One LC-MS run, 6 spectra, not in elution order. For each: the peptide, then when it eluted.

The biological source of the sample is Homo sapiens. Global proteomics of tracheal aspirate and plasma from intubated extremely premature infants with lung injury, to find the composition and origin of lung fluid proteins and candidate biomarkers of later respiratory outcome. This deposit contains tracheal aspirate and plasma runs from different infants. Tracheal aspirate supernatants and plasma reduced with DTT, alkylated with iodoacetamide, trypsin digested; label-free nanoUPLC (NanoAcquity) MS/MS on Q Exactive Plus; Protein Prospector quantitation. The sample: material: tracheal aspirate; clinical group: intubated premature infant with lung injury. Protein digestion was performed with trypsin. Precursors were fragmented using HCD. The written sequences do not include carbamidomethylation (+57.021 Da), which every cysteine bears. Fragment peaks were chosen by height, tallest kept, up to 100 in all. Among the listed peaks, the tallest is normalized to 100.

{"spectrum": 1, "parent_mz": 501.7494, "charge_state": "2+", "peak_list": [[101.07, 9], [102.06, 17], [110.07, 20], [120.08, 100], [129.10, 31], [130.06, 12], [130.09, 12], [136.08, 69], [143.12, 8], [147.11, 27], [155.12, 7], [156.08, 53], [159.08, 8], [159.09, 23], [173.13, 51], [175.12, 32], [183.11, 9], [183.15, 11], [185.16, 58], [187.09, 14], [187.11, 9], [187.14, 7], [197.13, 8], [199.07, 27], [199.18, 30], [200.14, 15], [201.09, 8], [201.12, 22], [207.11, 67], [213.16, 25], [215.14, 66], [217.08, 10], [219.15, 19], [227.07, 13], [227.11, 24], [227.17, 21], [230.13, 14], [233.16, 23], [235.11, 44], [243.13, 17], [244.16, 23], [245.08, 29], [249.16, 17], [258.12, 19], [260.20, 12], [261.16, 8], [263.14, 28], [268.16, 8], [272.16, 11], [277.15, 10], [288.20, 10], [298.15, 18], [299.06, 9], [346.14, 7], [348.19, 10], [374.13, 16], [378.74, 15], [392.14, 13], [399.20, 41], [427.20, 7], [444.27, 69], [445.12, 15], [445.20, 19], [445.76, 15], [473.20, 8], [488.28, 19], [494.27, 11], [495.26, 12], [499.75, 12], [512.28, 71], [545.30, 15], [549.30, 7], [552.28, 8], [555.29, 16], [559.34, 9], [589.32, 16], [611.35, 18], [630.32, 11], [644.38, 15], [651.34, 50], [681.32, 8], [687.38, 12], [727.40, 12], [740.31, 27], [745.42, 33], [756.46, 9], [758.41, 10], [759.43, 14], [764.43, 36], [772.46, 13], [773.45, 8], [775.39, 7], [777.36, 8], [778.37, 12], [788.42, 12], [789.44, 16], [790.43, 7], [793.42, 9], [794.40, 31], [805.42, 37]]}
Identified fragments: 156.08 (y(1)+), 227.11 (y(2)+), 298.15 (y(3)+), 399.20 (y(4)+), 512.28 (y(5)+), 611.35 (y(6)+), 758.41 (y(7)+), 245.08 (b(2)+), 392.14 (b(3)+), 494.27 (y(5)-H2O+), 227.07 (b(2)-H2O+), 374.13 (b(3)-H2O+), 473.20 (b(4)-H2O+), 102.06 (a(1)+), 217.08 (a(2)+), 110.07 (H immonium), 120.08 (F immonium)
Peptide: EDFVLTAAH (very strong)
Retention time: 52.0 min

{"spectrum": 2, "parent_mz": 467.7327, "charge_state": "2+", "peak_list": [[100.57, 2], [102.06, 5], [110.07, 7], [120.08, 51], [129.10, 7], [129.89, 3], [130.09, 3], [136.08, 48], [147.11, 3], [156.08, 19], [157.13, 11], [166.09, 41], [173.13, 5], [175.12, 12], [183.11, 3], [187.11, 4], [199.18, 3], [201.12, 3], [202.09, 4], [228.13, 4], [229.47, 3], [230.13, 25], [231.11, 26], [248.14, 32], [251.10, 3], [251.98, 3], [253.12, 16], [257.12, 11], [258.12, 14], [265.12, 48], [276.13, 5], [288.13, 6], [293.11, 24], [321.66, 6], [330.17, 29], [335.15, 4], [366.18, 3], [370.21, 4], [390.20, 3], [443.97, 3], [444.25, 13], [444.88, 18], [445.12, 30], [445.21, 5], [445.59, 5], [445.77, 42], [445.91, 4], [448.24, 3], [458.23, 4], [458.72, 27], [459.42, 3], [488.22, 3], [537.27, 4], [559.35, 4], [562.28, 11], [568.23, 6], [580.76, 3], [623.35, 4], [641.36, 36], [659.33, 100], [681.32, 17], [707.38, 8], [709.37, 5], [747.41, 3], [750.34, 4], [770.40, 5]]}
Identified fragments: 175.12 (y(1)+), 335.15 (y(2)+), 562.28 (y(4)+), 659.33 (y(5)+), 330.17 (y(5)++), 276.13 (b(2)+), 321.66 (y(5)-NH3++), 258.12 (b(2)-H2O+), 248.14 (a(2)+), 458.72 (parent-H2O++), 120.08 (F immonium)
Peptide: QFPNLCR (strong)
Retention time: 44.6 min

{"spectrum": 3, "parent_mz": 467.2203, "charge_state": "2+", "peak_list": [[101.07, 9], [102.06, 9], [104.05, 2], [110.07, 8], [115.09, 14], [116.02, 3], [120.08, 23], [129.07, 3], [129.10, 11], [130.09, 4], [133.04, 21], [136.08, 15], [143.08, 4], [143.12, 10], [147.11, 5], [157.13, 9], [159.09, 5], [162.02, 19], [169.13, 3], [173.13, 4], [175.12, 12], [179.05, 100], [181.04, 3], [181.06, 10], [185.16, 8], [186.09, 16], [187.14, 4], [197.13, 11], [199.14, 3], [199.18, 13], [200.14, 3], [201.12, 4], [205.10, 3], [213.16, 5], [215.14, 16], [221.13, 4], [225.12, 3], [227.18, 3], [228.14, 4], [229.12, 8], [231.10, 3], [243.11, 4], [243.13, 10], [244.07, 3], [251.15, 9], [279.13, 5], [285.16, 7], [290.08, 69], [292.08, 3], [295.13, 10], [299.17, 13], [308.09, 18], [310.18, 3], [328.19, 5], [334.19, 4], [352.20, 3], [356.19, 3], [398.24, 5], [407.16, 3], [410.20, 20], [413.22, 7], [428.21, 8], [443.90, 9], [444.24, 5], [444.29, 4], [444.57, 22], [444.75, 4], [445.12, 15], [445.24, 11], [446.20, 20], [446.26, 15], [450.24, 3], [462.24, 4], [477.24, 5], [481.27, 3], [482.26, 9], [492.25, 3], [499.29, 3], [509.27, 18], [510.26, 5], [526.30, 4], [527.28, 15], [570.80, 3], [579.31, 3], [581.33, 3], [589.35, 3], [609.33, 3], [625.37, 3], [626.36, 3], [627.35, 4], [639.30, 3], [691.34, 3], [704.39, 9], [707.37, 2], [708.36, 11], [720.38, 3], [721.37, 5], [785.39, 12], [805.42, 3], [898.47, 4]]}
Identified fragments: 179.05 (y(1)+), 308.09 (y(2)+), 407.16 (y(3)+), 243.13 (b(2)+), 428.21 (b(4)+), 527.28 (b(5)+), 626.36 (b(6)+), 290.08 (y(2)-H2O+), 225.12 (b(2)-H2O+), 410.20 (b(4)-H2O+), 509.27 (b(5)-H2O+), 102.06 (a(1)+), 215.14 (a(2)+), 499.29 (a(5)+), 285.16 (internal GQV), 299.17 (internal LGQ), 310.18 (internal VVE-H2O), 328.19 (internal VVE), 398.24 (internal LGQV), 101.07 (Q immonium), 133.04 (C(cam) immonium)
Peptide: ELGQVVEC (very strong)
Retention time: 48.0 min

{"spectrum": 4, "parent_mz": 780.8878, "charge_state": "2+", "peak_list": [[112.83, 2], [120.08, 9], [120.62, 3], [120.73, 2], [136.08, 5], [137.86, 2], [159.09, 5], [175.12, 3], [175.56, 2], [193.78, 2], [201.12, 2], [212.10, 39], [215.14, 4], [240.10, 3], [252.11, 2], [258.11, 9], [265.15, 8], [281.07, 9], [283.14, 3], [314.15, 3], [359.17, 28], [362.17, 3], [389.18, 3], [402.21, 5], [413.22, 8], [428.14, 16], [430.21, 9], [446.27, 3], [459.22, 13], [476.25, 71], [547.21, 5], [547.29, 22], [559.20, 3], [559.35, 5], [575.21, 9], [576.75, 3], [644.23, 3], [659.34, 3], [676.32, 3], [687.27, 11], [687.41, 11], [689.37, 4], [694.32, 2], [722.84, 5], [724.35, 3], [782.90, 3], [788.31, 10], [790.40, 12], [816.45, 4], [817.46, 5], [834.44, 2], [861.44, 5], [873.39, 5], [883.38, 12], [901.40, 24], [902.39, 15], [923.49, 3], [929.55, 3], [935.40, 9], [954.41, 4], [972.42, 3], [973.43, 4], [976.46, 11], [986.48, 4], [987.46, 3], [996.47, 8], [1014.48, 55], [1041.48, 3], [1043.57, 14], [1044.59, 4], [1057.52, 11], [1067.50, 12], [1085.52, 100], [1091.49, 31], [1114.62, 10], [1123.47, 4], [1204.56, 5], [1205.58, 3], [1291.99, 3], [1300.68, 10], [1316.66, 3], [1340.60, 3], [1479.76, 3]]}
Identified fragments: 265.15 (y(2)+), 476.25 (y(4)+), 547.29 (y(5)+), 252.11 (b(3)+), 559.20 (b(5)+), 687.27 (b(7)+), 788.31 (b(8)+), 901.40 (b(9)+), 1014.48 (b(10)+), 1085.52 (b(11)+), 362.17 (y(3)-NH3+), 459.22 (y(4)-NH3+), 883.38 (b(9)-H2O+), 996.47 (b(10)-H2O+), 1067.50 (b(11)-H2O+), 212.10 (internal PN), 215.14 (internal TL), 359.17 (internal PNF), 430.21 (internal APNF), 120.08 (F immonium)
Peptide: GGHFCGATLIAPNFV (very strong)
Retention time: 72.9 min

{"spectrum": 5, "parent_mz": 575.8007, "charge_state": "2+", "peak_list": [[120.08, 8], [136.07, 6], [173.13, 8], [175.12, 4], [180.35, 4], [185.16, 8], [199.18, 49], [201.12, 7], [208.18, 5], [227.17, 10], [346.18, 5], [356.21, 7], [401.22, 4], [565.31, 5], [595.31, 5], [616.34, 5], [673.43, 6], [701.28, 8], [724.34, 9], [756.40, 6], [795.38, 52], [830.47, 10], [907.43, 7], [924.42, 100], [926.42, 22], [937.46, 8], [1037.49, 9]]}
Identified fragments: 175.12 (y(1)+), 724.34 (y(5)+), 795.38 (y(6)+), 924.42 (y(7)+), 1037.49 (y(8)+), 227.17 (b(2)+), 356.21 (b(3)+), 199.18 (a(2)+), 120.08 (F immonium)
Peptide: LLEACEFLR (very strong)
Retention time: 64.8 min

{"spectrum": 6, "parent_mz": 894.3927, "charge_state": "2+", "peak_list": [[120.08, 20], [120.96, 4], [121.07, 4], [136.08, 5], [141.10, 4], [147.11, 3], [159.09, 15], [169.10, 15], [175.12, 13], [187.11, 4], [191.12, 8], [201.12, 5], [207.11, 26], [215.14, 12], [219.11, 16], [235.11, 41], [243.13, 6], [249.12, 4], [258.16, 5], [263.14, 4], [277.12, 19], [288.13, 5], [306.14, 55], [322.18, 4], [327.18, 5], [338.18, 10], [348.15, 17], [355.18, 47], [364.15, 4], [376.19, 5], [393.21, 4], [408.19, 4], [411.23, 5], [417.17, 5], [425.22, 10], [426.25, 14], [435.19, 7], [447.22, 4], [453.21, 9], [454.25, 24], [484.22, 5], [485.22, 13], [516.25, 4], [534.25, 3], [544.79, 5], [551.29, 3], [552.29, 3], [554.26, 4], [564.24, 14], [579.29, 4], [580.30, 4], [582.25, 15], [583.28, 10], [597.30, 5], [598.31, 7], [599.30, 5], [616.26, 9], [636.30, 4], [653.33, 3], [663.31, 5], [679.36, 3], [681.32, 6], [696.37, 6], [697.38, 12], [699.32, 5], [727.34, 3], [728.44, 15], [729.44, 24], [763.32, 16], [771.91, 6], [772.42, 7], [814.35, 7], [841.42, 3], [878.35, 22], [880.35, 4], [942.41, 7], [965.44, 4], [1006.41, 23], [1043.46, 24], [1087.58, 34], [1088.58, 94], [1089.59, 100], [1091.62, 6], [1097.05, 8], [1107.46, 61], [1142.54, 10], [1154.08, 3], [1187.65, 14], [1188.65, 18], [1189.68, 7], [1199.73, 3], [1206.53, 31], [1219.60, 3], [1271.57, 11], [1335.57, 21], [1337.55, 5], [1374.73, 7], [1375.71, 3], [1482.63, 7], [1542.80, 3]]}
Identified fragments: 175.12 (y(1)+), 338.18 (y(2)+), 485.22 (y(3)+), 616.26 (y(4)+), 763.32 (y(5)+), 878.35 (y(6)+), 1006.41 (y(7)+), 1107.46 (y(8)+), 1206.53 (y(9)+), 1335.57 (y(10)+), 1482.63 (y(11)+), 235.11 (b(2)+), 306.14 (b(3)+), 453.21 (b(4)+), 582.25 (b(5)+), 681.32 (b(6)+), 814.35 (y(6)-CH4SO+), 942.41 (y(7)-CH4SO+), 1043.46 (y(8)-CH4SO+), 1271.57 (y(10)-CH4SO+), 288.13 (b(3)-H2O+), 564.24 (b(5)-H2O+), 663.31 (b(6)-H2O+), 207.11 (a(2)+), 425.22 (a(4)+), 554.26 (a(5)+), 653.33 (a(6)+), 348.15 (internal AFE), 376.19 (internal FEV), 447.22 (internal AFEV), 120.08 (F immonium), 136.08 (Y immonium)
Peptide: SFAFEVTQDFMM[Oxidation]YR (strong)
Retention time: 85.0 min